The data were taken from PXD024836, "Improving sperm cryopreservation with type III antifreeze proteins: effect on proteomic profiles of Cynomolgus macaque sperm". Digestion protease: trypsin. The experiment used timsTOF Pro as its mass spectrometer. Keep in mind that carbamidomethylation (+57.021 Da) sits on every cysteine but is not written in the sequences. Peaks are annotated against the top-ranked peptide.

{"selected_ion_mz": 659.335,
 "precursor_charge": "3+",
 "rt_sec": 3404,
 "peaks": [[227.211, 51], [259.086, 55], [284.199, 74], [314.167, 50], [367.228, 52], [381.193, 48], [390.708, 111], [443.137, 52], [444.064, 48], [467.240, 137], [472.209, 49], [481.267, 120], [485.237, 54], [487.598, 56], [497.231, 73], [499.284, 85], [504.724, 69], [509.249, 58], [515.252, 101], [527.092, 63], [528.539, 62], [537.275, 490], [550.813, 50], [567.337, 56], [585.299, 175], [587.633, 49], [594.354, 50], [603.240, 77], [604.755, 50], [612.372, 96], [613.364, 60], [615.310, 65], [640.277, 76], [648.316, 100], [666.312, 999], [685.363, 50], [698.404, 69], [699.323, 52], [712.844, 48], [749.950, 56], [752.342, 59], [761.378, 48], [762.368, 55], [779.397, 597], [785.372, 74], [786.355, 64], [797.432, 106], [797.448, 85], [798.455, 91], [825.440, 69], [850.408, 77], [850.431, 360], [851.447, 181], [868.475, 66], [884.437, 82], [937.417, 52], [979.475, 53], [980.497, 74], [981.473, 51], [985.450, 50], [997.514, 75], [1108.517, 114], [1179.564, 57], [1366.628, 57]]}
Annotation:
537.275	y4
666.312	y5
779.397	y6
850.431	y7
979.475	y8
1108.517	y9
1179.564	y10
284.199	b3
499.284	b5
612.372	b6
797.448	b8
868.475	b9
997.514	b10
648.316	y5-H2O
761.378	y6-H2O
762.368	y6-NH3
381.193	y6-H2O^2
367.228	b4-H2O
481.267	b5-H2O
594.354	b6-H2O
851.447	b9-NH3
980.497	b10-NH3
314.167	internal EAL
Assignment: IVATNLNAAEEALEAYQR
Probability correct: 99%
PTMs: none | Elemental formula: C85H138N24O30 | Intensity explained: 58% | Bond coverage: 10 of 17 | Neutral mass: 1974.983 Da